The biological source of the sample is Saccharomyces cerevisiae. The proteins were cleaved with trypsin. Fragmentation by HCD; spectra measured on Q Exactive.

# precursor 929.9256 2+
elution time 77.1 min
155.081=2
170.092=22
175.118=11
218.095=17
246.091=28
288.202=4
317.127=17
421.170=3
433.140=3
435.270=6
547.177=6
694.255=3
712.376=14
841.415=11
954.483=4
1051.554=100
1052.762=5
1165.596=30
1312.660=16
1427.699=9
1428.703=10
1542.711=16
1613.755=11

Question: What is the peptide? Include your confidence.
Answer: NMADDFNPLENYFIR, firm, 99%

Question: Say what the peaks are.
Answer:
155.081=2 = ?
170.092=22 = ?
175.118=11 = y1
218.095=17 = a2
246.091=28 = b2
288.202=4 = y2
317.127=17 = b3
421.170=3 = ?
433.140=3 = internal MADD
435.270=6 = y3
547.177=6 = b5
694.255=3 = b6
712.376=14 = y5
841.415=11 = y6
954.483=4 = ?
1051.554=100 = y8
1052.762=5 = ?
1165.596=30 = y9
1312.660=16 = y10
1427.699=9 = y11
1428.703=10 = y11 iso1
1542.711=16 = y12
1613.755=11 = y13

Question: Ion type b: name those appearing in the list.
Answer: b2, b3, b5 and b6.

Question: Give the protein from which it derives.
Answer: Protein SLF1 (SLF1, Q12034), residues 358 to 372.